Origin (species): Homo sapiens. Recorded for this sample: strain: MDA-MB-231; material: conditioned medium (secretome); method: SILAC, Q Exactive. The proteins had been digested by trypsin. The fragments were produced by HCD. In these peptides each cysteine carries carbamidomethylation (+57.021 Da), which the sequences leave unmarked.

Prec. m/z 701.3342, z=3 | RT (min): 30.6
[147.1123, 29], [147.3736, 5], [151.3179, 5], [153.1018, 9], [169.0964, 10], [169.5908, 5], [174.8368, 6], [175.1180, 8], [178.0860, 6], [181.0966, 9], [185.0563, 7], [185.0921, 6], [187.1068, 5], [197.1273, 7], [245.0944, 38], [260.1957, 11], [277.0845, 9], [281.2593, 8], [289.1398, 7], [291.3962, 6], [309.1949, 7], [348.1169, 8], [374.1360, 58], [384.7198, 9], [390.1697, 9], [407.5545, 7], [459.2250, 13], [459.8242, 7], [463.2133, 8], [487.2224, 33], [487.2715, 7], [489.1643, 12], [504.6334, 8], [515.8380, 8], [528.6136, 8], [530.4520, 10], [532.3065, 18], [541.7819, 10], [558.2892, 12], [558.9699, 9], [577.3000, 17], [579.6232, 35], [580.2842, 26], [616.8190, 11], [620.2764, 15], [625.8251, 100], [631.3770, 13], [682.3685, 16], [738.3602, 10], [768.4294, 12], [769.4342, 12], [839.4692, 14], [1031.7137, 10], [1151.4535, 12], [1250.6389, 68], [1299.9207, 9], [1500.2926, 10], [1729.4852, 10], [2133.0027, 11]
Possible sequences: {"YSDPM(ox)EIPANEAHVSANLK": "99%"}
Modifications: oxidation on M5
Molecular formula: C90H140N24O32S
Precursor mass error: +1.0 ppm
Matched intensity: 57%
Cleavages seen: 11 of 18
Protein match: Carbohydrate sulfotransferase 11 (CHST11, Q9NPF2)
Organism: Homo sapiens
Measured neutral mass: 2100.981 Da
Order taken from the database: Y1-D3, P4-E6, N10-E11, S15-N17
Fragment ions: 147.1123 = y1, 260.1957 = y2, 532.3065 = y5, 631.3770 = y6, 768.4294 = y7, 384.7198 = y7^2, 839.4692 = y8, 541.7819 = y10^2, 577.3000 = y11^2, 1250.6389 = y12, 625.8251 = y12^2, 682.3685 = y13^2, 579.6232 = y16^3, 616.8190 = y12-H2O^2, 348.1169 = b3-H2O, 374.1360 = int PM(ox)E, 390.1697 = int M(ox)EI, 487.2224 = int PM(ox)EI, 489.1643 = int DPM(ox)E, 620.2764 = int PANEAH